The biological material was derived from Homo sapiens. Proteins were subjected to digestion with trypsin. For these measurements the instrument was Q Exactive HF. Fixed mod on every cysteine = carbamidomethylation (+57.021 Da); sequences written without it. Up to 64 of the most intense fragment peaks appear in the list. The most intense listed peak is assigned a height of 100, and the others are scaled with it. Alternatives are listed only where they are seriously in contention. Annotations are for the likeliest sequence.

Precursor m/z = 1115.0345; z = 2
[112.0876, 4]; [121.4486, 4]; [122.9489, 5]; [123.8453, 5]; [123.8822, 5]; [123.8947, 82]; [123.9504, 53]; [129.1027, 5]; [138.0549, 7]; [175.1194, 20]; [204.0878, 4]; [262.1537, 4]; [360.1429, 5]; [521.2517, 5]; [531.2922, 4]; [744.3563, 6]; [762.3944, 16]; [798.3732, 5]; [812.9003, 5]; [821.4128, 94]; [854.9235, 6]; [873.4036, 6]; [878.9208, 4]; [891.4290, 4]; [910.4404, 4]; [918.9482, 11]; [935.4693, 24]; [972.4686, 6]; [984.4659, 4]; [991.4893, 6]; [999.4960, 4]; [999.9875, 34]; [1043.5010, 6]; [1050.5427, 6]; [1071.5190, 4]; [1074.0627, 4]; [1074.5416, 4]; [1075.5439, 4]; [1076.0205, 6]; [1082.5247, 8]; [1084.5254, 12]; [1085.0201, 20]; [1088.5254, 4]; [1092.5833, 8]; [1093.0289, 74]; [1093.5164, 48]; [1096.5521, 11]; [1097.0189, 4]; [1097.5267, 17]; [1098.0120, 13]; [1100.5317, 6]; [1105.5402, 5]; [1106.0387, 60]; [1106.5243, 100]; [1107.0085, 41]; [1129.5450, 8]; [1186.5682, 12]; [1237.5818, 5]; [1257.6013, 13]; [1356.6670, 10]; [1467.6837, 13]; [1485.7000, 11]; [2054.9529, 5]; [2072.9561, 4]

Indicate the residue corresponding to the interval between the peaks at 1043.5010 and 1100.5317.
Subtraction gives 57.0307, which matches the residue mass of glycine (G) (57.0215).

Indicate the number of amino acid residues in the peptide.
19 residues long.

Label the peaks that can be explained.
y1 +R = 175.1194 | y2 +S = 262.1537 | y4 +QM = 521.2517 | y6 +QL = 762.3944 | y7 +E = 891.4290 | y9 +HT = 1129.5450 | y10 +G = 1186.5682 | y11 +A = 1257.6013 | y12 +V = 1356.6670 | y13 +E = 1485.7000 | y14++ +R = 821.4128 | y15++ +N(deam) = 878.9208 | y16++ +L = 935.4693 | y17++ +E = 999.9875 | b3 +TEE = 360.1429 | b6 +LN(deam)R = 744.3563 | b7 +E = 873.4036 | b8 +V = 972.4686 | b9 +A = 1043.5010 | b10 +G = 1100.5317 | b11 +H = 1237.5818 | b13 +TE = 1467.6837 | b14++ +Q = 798.3732 | b15++ +L = 854.9235 | b16++ +Q = 918.9482 | b17++ +M = 984.4659 | b18 +S = 2054.9529 | y14-NH3++ = 812.9003 | y17-NH3++ = 991.4893 | b10-H2O = 1082.5247 | b16-NH3++ = 910.4404 | precursor-H2O++ = 1106.0387 | precursor-NH3++ = 1106.5243 | immonium R-NH3 = 112.0876

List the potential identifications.
TEELN(deam)REVAGHTEQLQMSR (99%)

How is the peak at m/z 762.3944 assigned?
At m/z 762.3944: y6, corresponding to the last 6 residues (QLQMSR), charge 1+.

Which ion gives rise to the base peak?
The identity of the m/z 1106.5243 peak is precursor-NH3++: the whole peptide after loss of ammonia.